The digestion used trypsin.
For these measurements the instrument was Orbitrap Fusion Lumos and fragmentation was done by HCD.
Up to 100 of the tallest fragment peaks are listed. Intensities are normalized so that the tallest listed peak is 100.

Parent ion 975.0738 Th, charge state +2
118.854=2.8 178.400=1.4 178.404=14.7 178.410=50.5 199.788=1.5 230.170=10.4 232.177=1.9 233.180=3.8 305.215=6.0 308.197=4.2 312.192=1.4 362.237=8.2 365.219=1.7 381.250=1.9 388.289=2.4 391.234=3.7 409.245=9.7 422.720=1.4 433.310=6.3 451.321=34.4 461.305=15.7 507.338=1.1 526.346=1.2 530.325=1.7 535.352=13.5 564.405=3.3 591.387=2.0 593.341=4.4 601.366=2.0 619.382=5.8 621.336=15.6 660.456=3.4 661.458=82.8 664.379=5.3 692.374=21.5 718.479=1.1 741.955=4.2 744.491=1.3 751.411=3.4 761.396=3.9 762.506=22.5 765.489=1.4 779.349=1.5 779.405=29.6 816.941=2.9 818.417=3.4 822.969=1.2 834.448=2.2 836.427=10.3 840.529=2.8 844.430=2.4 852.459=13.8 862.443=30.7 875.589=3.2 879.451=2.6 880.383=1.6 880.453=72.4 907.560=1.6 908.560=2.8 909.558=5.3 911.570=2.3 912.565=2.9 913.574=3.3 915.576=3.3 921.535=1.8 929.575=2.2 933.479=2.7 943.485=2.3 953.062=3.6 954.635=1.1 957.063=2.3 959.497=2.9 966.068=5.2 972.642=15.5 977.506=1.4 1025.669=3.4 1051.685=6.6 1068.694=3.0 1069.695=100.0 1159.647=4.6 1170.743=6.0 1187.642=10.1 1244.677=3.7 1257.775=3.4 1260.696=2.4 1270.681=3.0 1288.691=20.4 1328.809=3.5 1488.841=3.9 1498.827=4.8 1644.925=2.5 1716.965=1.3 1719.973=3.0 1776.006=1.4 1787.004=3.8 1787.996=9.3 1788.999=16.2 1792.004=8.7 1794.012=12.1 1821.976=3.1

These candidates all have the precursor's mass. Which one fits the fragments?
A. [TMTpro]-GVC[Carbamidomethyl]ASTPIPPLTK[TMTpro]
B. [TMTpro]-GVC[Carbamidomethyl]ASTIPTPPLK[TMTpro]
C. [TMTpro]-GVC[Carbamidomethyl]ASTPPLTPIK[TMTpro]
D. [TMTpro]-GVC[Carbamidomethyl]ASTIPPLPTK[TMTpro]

C fits best.

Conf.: 99%
Fragment matches: 1069.70 [y7] | 661.46 [y3] | 880.45 [b6] | 451.32 [y1] | 862.44 [b6-H2O] | 779.41 [b5] | 762.51 [y4] | 692.37 [b4] | 1288.69 [b10] | 461.31 [b2] | 621.34 [b3] | 972.64 [y6] | 852.46 [a6] | 535.35 [y7 2+] | 1187.64 [b9] | 409.25 [internal-TPPL] | 362.24 [b1] | 1051.69 [y7-H2O] | 433.31 [a2] | 305.22 [tag ion] | 1170.74 [y8] | 619.38 [internal-PPLTPI] | 664.38 [a4] | 966.07 [parent-H2O 2+] | 1498.83 [b12] | 1159.65 [a9] | 593.34 [a3] | 308.20 [internal-PPL] | 1488.84 [y11] | 761.40 [b5-H2O] | 1328.81 [y10] | 751.41 [a5] | 1257.78 [y9] | 564.41 [y2] | 875.59 [y5] | 1270.68 [b10-H2O] | 959.50 [b7-H2O] | 1260.70 [a10] | 977.51 [b7] | 312.19 [internal-PLT] | 744.49 [y4-H2O] | 526.35 [y7-H2O 2+] | 954.64 [y6-H2O]